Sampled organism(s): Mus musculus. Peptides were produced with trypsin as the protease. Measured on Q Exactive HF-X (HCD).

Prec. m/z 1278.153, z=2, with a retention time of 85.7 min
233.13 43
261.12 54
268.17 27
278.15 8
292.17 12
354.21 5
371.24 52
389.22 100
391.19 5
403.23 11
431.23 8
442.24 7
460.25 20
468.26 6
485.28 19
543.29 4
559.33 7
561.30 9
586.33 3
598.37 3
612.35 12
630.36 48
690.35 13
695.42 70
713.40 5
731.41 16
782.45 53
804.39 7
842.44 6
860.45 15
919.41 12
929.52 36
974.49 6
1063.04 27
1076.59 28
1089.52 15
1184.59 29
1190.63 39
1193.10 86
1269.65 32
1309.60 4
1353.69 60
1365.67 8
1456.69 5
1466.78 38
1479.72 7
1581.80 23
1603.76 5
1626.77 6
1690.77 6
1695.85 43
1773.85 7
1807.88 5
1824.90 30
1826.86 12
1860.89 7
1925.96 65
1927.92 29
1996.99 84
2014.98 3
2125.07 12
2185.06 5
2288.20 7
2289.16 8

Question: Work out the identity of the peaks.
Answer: y3 +PVR 371.24, y4 +N 485.28, y5 +L 598.37, y6 +P 695.42, y7 +S 782.45, y8 +F 929.52, y9 +F 1076.59, y10 +N 1190.63, y11 +Y 1353.69, y12 +I 1466.78, y13 +D 1581.80, y14 +N 1695.85, y15 +E 1824.90, y18 +KAT 2125.07, y18^2+ 1063.04, y20^2+ +PY 1193.10, b3 +GLP 268.17, b4 +Y 431.23, b5 +K 559.33, b6 +A 630.36, b7 +T 731.41, b8 +E 860.45, b9 +N 974.49, b10 +D 1089.52, b12 +IY 1365.67, b13 +N 1479.72, b14 +F 1626.77, b15 +F 1773.85, b16 +S 1860.89, b19 +PLN 2185.06, y3-NH3 354.21, y4-NH3 468.26, b6-H2O 612.35, b7-H2O 713.40, b8-H2O 842.44, b11-H2O 1184.59, a4 403.23, internal PY-CO 233.13, internal PY 261.12, internal YK 292.17, internal PYK 389.22, internal PYKA 460.25, internal PYKAT 561.30, internal PYKATE 690.35

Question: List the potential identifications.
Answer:
1. GLPYKATENDIYNFFSPLNPVR - 99%